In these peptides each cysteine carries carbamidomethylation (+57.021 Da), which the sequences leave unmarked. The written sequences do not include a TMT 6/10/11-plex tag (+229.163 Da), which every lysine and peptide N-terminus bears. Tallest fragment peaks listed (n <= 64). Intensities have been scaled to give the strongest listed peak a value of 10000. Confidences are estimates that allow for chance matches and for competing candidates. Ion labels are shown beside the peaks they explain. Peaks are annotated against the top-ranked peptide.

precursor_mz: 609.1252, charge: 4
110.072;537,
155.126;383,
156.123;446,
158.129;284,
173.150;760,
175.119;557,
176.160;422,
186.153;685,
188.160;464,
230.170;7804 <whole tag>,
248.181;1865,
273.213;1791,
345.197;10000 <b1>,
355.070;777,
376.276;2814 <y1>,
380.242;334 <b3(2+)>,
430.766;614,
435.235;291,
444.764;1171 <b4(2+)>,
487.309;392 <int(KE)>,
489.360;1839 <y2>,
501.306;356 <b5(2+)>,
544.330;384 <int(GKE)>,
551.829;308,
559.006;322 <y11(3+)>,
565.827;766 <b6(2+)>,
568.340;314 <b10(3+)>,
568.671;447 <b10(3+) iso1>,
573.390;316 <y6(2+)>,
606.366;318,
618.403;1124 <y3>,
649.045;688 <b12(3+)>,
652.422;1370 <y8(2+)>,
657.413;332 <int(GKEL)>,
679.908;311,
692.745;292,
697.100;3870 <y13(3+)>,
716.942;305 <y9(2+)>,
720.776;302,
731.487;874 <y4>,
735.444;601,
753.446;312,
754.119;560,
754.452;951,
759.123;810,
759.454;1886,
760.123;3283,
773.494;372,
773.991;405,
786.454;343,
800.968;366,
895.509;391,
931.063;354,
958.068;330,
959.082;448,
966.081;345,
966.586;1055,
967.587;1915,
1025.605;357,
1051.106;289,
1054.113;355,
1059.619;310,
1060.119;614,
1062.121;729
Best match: DGKELEGTGKLEIK [99%]
Modified residues: only the fixed ones; Theoretical neutral mass: 2432.4662 Da; Error: +2.3 ppm; Share of listed intensity explained: 55%; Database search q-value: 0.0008; Neutral mass: 2432.472 Da

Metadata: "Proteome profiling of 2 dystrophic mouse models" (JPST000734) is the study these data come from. Organism(s): Mus musculus. Sample details: strain: C57BL/6 background; material: tibialis anterior muscle; health: mixed: healthy and Duchenne muscular dystrophy models; time: 16 weeks of age; multiplexed genotypes: wild type, mdx, mdx52 (3 mice each); fraction: IEF fraction 71. The protein sample was treated with trypsin for digestion. The instrument in this experiment was Q Exactive; ions were fragmented by HCD.